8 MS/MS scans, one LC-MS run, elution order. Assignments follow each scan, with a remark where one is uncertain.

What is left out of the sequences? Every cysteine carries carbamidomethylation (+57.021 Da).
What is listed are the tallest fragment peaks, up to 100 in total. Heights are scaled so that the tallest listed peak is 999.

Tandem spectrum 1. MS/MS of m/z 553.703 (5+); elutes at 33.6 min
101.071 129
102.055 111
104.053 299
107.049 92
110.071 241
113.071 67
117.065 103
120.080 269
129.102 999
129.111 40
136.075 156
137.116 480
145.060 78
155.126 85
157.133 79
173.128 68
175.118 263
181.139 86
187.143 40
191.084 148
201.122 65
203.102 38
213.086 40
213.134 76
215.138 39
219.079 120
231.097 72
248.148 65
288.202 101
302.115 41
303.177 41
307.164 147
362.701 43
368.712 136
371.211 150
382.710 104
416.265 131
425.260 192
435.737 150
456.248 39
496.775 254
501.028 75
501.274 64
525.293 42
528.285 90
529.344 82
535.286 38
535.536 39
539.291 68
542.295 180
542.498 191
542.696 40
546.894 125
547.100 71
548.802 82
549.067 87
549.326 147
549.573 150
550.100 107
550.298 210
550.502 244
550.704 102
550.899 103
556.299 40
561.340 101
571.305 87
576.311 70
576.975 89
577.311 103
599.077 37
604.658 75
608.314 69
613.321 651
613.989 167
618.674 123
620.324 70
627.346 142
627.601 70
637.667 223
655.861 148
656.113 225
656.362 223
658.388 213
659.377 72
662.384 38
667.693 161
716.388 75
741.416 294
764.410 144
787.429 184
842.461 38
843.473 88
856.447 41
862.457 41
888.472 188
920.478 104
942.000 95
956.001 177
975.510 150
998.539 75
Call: GSNLRVHFKNTRETAQAIKGMHIR - very strong, 99%
Assignments:
101.07: imm(Q)
102.06: imm(E)
104.05: imm(M)
110.07: imm(H)
117.07: a(2)
120.08: imm(F)
129.11: imm(R)
145.06: b(2)
175.12: y(1)
213.13: y(3)²⁺
288.20: y(2)
307.16: y(5)²⁺
362.70: y(6)-NH3²⁺
371.21: y(6)²⁺
382.71: b(7)²⁺
425.26: y(3)
456.25: b(8)²⁺
528.29: b(5)
542.30: y(23)⁵⁺
542.50: y(23)⁵⁺+i
542.70: y(23)⁵⁺+2i
550.10: p-H2O⁵⁺
550.30: p-NH3⁵⁺
550.50: p-NH3⁵⁺+i
550.70: p-NH3⁵⁺+2i
550.90: p-NH3⁵⁺+3i
556.30: y(4)
571.31: b(15)³⁺
577.31: b(10)²⁺
613.32: y(5)
613.99: b(16)³⁺
618.67: y(16)³⁺
637.67: b(17)³⁺
667.69: y(17)³⁺
741.42: y(6)
764.41: b(7)
856.45: b(15)²⁺
920.48: b(16)²⁺
956.00: b(17)²⁺

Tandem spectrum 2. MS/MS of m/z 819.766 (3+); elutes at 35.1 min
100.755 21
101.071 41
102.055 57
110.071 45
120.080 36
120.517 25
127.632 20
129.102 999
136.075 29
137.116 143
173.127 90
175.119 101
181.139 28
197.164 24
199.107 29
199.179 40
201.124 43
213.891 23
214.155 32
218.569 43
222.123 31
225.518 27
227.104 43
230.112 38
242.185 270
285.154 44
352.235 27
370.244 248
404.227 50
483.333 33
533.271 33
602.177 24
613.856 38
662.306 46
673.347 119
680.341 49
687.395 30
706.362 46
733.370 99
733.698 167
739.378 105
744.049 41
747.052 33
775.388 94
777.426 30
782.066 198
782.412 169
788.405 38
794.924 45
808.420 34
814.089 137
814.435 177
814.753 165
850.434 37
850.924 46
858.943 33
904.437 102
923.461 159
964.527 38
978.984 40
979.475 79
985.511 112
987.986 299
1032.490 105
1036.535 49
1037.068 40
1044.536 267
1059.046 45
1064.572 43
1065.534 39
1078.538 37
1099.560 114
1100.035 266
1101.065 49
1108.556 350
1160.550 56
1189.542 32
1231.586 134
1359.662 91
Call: LKQIEEQTKKAQQELEEQTR - very strong, 99%
Assignments:
101.07: imm(Q)
102.06: imm(E)
175.12: y(1)
230.11: internal-QT
242.19: b(2)
352.24: b(3)-H2O
370.24: b(3)
404.23: y(3)
483.33: b(4)
533.27: y(4)
613.86: b(10)²⁺
662.31: y(5)
680.34: y(11)²⁺
739.38: y(18)³⁺
775.39: y(6)
777.43: b(13)²⁺
782.07: y(19)³⁺
794.92: y(13)²⁺
814.09: p-NH3³⁺
850.43: y(14)-NH3²⁺
858.94: y(14)²⁺
904.44: y(7)
923.46: y(15)²⁺
978.98: y(16)-H2O²⁺
979.48: y(16)-NH3²⁺
987.99: y(16)²⁺
1032.49: y(8)
1044.54: y(17)²⁺
1099.56: y(18)-H2O²⁺
1100.04: y(18)-NH3²⁺
1108.56: y(18)²⁺
1160.55: y(9)
1231.59: y(10)
1359.66: y(11)

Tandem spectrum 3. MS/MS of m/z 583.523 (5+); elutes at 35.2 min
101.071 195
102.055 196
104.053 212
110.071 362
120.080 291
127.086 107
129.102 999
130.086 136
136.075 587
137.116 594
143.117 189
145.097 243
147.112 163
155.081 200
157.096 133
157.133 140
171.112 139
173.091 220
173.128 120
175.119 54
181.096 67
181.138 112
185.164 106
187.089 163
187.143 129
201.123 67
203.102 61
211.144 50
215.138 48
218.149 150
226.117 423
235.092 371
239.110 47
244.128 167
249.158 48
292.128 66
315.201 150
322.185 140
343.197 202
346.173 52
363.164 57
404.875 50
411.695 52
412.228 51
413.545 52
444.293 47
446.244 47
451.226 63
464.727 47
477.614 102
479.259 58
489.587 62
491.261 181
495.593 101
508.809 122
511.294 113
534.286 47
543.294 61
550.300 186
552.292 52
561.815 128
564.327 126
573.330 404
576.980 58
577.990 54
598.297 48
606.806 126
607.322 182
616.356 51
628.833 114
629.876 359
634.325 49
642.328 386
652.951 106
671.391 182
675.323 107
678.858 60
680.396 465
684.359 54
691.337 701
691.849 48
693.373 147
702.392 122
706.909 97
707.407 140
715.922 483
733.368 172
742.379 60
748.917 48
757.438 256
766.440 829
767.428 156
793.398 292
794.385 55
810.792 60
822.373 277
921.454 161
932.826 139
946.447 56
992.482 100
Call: LAHEVGWKYQAVTATLEEKRKEKAK - very strong, 99%
Assignments:
101.07: imm(Q)
102.06: imm(E)
110.07: imm(H)
129.10: y(1)-H2O
130.09: y(1)-NH3
136.08: imm(Y)
143.12: internal-AV-CO
145.10: internal-TA-CO
147.11: y(1)
155.08: internal-TA-H2O
157.10: internal-VG
157.13: a(2)
171.11: internal-AV
173.09: internal-TA
187.14: internal-TL-CO
201.12: y(2)-NH3
215.14: internal-TL
218.15: y(2)
226.12: b(4)²⁺
292.13: internal-YQ
322.19: b(3)
343.20: internal-AVTA
363.16: internal-YQA
404.88: b(10)³⁺
444.29: y(7)²⁺
451.23: b(4)
477.61: y(12)³⁺
491.26: internal-KYQA
508.81: y(8)²⁺
511.29: y(13)³⁺
550.30: b(5)
564.33: y(9)-H2O²⁺
573.33: y(9)²⁺
598.30: b(10)-NH3²⁺
606.81: b(10)²⁺
607.32: b(6)
629.88: y(10)²⁺
642.33: b(11)²⁺
671.39: y(11)-H2O²⁺
680.40: y(11)²⁺
691.85: b(12)²⁺
706.91: y(12)-H2O²⁺
707.41: y(12)-NH3²⁺
715.92: y(12)²⁺
733.37: b(13)-H2O²⁺
742.38: b(13)²⁺
757.44: y(13)-H2O²⁺
766.44: y(13)²⁺
793.40: b(7)

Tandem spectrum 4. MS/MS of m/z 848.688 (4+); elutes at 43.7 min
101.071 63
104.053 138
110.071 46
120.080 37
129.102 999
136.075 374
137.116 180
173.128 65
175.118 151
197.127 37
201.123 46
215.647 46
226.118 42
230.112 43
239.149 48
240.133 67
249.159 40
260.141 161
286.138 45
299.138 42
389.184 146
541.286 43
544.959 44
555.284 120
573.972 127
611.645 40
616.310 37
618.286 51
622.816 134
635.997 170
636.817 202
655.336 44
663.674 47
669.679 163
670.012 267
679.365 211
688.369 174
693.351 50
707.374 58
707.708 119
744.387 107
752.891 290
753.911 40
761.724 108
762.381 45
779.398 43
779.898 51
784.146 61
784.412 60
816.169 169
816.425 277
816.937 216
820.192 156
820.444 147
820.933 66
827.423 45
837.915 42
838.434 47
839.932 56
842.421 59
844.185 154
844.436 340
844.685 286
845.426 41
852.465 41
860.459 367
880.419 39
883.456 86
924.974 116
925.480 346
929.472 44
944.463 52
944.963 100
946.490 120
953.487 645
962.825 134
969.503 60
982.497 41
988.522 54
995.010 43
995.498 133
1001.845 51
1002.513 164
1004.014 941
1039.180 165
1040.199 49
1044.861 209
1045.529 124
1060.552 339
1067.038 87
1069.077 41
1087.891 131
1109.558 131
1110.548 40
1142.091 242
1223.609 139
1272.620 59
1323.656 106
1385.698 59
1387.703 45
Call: MKETQKSIYYITGESKEQVANSAFVERVR - very strong, 99%
Assignments:
101.07: imm(Q)
104.05: imm(M)
120.08: imm(F)
136.08: imm(Y)
173.13: internal-SI-CO
175.12: y(1)
201.12: internal-SI
215.65: y(3)²⁺
230.11: internal-TQ
260.14: b(2)
389.18: b(3)
544.96: y(14)³⁺
555.28: b(9)²⁺
573.97: y(15)³⁺
618.29: b(5)
636.00: y(17)³⁺
636.82: b(10)²⁺
669.68: y(18)³⁺
670.01: y(18)³⁺+i
679.37: y(12)-H2O²⁺
688.37: y(12)²⁺
693.35: b(11)²⁺
707.37: y(19)³⁺
707.71: y(19)³⁺+i
744.39: y(13)-NH3²⁺
752.89: y(13)²⁺
761.72: y(20)³⁺
816.94: y(14)²⁺
844.19: p-H2O⁴⁺
844.44: p-NH3⁴⁺
844.69: p-NH3⁴⁺+i
860.46: y(15)²⁺
880.42: b(15)²⁺
924.97: y(16)²⁺
925.48: y(24)³⁺
929.47: b(8)-NH3
944.46: b(16)²⁺
944.96: y(17)-NH3²⁺
946.49: b(8)
953.49: y(17)²⁺
995.01: y(18)-H2O²⁺
995.50: y(18)-NH3²⁺
1001.85: y(26)³⁺
1004.01: y(18)²⁺
1040.20: b(27)³⁺
1044.86: y(27)³⁺
1060.55: y(19)²⁺
1109.56: b(9)
1142.09: y(20)²⁺
1223.61: y(21)²⁺
1272.62: b(10)
1323.66: y(23)²⁺
1385.70: b(11)
1387.70: y(24)²⁺

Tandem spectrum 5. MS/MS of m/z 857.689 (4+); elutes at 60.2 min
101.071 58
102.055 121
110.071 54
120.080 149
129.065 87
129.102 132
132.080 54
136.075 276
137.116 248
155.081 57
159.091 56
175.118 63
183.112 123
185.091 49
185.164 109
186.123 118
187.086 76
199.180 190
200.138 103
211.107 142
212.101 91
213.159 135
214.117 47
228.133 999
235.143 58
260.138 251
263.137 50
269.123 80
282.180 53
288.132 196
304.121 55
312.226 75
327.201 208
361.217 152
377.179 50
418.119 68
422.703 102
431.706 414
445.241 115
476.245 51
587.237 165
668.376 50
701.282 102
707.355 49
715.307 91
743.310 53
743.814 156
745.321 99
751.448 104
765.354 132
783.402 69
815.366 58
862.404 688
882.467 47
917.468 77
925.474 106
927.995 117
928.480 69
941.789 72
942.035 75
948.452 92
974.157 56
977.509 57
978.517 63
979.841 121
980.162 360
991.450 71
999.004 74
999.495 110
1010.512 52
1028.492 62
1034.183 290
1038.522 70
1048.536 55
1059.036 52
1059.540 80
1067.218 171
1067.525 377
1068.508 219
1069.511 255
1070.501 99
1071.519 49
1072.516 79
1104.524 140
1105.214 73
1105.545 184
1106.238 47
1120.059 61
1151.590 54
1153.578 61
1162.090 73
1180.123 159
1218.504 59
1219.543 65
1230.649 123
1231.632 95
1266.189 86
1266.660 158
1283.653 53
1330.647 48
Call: INVYYNEATGGKYVPRAVLVDLEPGTMDSVR selected as M+1 - moderate, 75%; or INVYYN[Deamidated]EATGGKYVPRAVLVDLEPGTMDSVR - very weak, 15%
The 1 Da shift has two readings: isotope or deamidation.
Assignments (best match):
102.06: imm(E)
136.08: imm(Y)
155.08: internal-PG
175.12: y(1)
185.16: internal-VL-CO
186.12: internal-GK
200.14: a(2)
211.11: b(2)-NH3
213.16: internal-VL
214.12: internal-NV
228.13: b(2)
235.14: internal-VY-CO
263.14: internal-VY
312.23: internal-VLV
327.20: b(3)
361.22: y(3)
377.18: internal-NVY
422.70: y(8)-H2O²⁺
431.71: y(8)²⁺
476.25: y(4)
707.36: y(13)-H2O²⁺
765.35: y(7)
862.40: y(8)
925.47: y(26)³⁺
928.00: y(17)²⁺
977.51: y(18)²⁺
979.84: y(27)³⁺
991.45: y(9)
1034.18: y(28)³⁺
1059.04: y(19)²⁺
1059.54: y(19)²⁺+i
1067.22: y(29)³⁺
1068.51: b(9)
1069.51: b(9)+i
1104.52: y(10)
1105.21: y(30)³⁺
1105.55: y(30)³⁺+i
1153.58: b(21)-NH3²⁺
1162.09: b(21)²⁺
1180.12: y(22)²⁺
1219.54: y(11)
1230.65: y(23)²⁺

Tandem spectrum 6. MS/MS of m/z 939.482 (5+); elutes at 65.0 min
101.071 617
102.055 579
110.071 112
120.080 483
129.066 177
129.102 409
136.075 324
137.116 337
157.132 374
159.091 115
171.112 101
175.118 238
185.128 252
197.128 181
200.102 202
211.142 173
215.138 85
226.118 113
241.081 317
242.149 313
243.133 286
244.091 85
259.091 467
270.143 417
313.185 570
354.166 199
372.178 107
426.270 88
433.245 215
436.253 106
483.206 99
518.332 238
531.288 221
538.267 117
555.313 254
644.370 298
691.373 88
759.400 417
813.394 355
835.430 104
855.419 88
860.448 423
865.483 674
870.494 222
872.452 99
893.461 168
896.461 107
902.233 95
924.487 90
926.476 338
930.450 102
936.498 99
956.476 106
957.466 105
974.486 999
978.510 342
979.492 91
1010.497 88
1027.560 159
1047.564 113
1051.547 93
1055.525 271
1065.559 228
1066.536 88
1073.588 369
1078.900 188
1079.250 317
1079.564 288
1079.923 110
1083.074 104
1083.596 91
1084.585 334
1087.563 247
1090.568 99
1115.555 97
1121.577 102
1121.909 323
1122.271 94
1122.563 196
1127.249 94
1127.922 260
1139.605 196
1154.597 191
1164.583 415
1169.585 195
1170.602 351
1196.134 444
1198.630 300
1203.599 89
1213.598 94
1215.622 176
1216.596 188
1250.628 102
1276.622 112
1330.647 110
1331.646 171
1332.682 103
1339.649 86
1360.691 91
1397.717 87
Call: IAQLEEELEEEQGNTELINDRLKKANLQIDQINTDLNLER selected as M+1 - moderate, 65%
Assignments:
101.07: imm(Q)
102.06: imm(E)
157.13: a(2)
175.12: y(1)
185.13: b(2)
313.19: b(3)
354.17: internal-LEE-H2O
372.18: internal-LEE
426.27: b(4)
531.29: y(4)
555.31: b(5)
644.37: y(5)
759.40: y(6)
813.39: b(7)
860.45: y(7)
926.48: b(8)
956.48: y(8)-H2O
957.47: y(8)-NH3
974.49: y(8)
1027.56: y(26)³⁺
1055.53: b(9)
1065.56: y(27)³⁺
1084.59: y(28)³⁺
1087.56: y(9)
1121.58: b(29)³⁺
1121.91: b(29)³⁺+i
1127.25: y(29)³⁺
1215.62: y(10)
1330.65: y(11)
1331.65: y(11)+i
1339.65: b(23)-NH3²⁺

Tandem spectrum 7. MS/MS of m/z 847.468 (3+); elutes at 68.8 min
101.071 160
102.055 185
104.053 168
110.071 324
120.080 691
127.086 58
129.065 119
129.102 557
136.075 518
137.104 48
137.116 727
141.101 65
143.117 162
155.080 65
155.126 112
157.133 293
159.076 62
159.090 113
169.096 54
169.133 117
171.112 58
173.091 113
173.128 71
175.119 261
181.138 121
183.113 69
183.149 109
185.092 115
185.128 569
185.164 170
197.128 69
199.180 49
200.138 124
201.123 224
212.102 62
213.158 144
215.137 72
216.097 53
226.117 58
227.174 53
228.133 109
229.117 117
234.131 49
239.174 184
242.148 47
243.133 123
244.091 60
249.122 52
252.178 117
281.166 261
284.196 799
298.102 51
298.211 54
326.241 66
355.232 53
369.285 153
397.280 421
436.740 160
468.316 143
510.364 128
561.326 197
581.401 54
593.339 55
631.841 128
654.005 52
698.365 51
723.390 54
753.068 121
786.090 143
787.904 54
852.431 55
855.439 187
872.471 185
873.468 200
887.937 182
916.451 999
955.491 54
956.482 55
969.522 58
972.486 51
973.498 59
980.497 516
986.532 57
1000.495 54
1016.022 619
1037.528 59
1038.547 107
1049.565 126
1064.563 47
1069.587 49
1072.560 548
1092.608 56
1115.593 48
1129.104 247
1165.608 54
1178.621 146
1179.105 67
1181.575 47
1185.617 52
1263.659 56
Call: ALVILAKGAEEMETVIPVDVMRR - very strong, 99%
Assignments:
101.07: internal-GA-CO
102.06: imm(E)
104.05: imm(M)
129.07: internal-GA
157.13: a(2)
169.13: internal-PV-CO
173.13: internal-TV-CO
175.12: y(1)
183.11: internal-TV-H2O
185.13: b(2)
185.16: internal-LV-CO
197.13: internal-PV
199.18: internal-IL-CO
200.14: internal-AK
201.12: internal-TV
213.16: internal-LV
227.17: internal-IL
281.17: y(4)²⁺
284.20: b(3)
298.21: internal-ILA
326.24: internal-LVI
369.29: a(4)
397.28: b(4)
436.74: y(7)²⁺
510.36: b(5)
561.33: y(4)
581.40: b(6)
593.34: y(10)²⁺
698.37: internal-PVDVMR
723.39: y(12)²⁺
753.07: y(20)³⁺
786.09: y(21)³⁺
787.90: y(13)²⁺
852.43: y(14)²⁺
855.44: y(7)-NH3
872.47: y(7)
873.47: y(7)+i
887.94: y(15)²⁺
916.45: y(16)²⁺
980.50: y(17)²⁺
1016.02: y(18)²⁺
1072.56: y(19)²⁺
1129.10: y(20)²⁺
1178.62: y(21)²⁺

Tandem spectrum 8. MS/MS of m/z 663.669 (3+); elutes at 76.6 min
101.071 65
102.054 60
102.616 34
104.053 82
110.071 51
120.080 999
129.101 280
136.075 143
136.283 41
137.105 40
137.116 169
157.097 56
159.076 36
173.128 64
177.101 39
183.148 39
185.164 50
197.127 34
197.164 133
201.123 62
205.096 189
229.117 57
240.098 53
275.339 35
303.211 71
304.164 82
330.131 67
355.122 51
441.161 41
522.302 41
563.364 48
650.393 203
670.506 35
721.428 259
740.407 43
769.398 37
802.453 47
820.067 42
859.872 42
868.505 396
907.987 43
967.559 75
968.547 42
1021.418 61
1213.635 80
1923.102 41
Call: FGVEQDVDMVFASFIRK selected as M+1 - strong, 90%
Assignments:
101.07: imm(Q)
102.05: imm(E)
104.05: imm(M)
120.08: imm(F)
129.10: y(1)-H2O
157.10: internal-GV
159.08: internal-AS
177.10: a(2)
201.12: internal-VE-CO
205.10: b(2)
229.12: internal-VE
303.21: y(2)
304.16: b(3)
563.36: y(4)
650.39: y(5)
721.43: y(6)
769.40: y(13)-H2O²⁺
868.51: y(7)
967.56: y(8)
1021.42: b(9)
1213.64: y(10)

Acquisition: The material is from Homo sapiens. The proteins had been digested by trypsin. The technique used to fragment the peptides was HCD.